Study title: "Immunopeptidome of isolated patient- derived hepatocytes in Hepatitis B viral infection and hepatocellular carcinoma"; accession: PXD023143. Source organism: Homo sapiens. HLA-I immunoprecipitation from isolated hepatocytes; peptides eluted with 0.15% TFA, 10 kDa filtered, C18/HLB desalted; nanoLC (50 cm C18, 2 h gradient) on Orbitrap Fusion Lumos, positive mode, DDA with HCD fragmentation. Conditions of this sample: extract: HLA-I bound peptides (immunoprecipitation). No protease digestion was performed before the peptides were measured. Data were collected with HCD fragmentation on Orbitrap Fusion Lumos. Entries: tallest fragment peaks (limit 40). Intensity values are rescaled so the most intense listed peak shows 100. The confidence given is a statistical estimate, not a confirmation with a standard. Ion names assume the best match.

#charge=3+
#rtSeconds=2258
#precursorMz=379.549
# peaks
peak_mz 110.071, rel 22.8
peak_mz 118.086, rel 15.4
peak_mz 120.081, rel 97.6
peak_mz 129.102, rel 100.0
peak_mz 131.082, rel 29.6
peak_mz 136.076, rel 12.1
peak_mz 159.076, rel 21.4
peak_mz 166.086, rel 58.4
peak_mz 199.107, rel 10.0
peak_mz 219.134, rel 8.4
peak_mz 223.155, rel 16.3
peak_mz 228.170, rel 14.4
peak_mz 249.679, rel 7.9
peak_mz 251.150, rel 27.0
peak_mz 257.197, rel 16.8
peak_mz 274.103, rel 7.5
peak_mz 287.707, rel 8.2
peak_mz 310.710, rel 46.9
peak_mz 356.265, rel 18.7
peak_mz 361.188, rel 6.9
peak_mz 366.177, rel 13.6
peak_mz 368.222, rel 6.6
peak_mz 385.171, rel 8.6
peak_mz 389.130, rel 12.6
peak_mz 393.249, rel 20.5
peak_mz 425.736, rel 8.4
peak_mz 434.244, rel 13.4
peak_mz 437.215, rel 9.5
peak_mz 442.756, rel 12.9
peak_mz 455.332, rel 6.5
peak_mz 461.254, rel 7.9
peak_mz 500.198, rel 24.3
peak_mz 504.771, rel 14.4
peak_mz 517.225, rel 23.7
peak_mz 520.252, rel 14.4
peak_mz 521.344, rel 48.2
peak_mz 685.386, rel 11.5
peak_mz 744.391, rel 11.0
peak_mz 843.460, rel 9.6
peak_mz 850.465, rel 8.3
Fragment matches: 120.08 = imm(F); 131.08 = int SA-CO; 159.08 = int SA; 166.09 = y1; 199.11 = b2-NH3; 228.17 = int VK; 257.20 = int KK; 274.10 = int SAD; 310.71 = y5²⁺; 356.27 = int VKK; 368.22 = y6²⁺; 385.17 = b4-NH3; 389.13 = int SADD; 393.25 = y3; 425.74 = y7²⁺; 455.33 = int VKKV; 461.25 = y8²⁺; 500.20 = b5-NH3; 504.77 = y9²⁺; 517.23 = b5; 521.34 = y4; 744.39 = b7; 850.47 = y7
Peptide: KSADDVKKVF 99%
Modified residues: none
Molecular formula: C51H85N13O16
Matched intensity: 63%
Cleavages seen: 8 of 9
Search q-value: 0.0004
Protein's organism: Homo sapiens
Precursor neutral mass: 1135.625 Da
Order taken from the database: K8-V9